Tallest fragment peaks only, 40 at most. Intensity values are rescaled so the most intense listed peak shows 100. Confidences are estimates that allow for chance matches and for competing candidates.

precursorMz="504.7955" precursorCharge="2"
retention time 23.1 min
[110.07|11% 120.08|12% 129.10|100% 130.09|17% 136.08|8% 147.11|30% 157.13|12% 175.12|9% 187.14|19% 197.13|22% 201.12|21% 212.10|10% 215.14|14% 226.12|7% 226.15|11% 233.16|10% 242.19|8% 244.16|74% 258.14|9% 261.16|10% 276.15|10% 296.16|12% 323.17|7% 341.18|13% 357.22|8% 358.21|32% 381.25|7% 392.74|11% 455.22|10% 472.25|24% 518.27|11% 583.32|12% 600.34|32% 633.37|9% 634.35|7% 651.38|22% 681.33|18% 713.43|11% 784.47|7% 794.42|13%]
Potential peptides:
- [Gln->pyro-Glu]-QLALKNPNK 99%
Formula: C45H77N13O13
Theoretical neutral mass: 1007.5764 Da
Mass error: +0.1 ppm
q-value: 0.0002
Residues whose order the peaks leave open: Q1-L2
Matched peaks: 129.10 is y1-H2O; 358.21 is y3; 600.34 is y5; 147.11 is y1; 472.25 is y4; 197.13 is a2; 651.38 is b6; 130.09 is y1-NH3; 341.18 is y3-NH3; 583.32 is y5-NH3; 296.16 is b3; 713.43 is y6; 392.74 is y7++; 212.10 is internal-NP; 261.16 is y2; 455.22 is y4-NH3; 633.37 is b6-H2O; 242.19 is internal-LK; 357.22 is y6++; 784.47 is y7; 634.35 is b6-NH3

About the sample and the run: Proteins were cut into peptides with trypsin. Analysis was carried out on Q Exactive HF-X.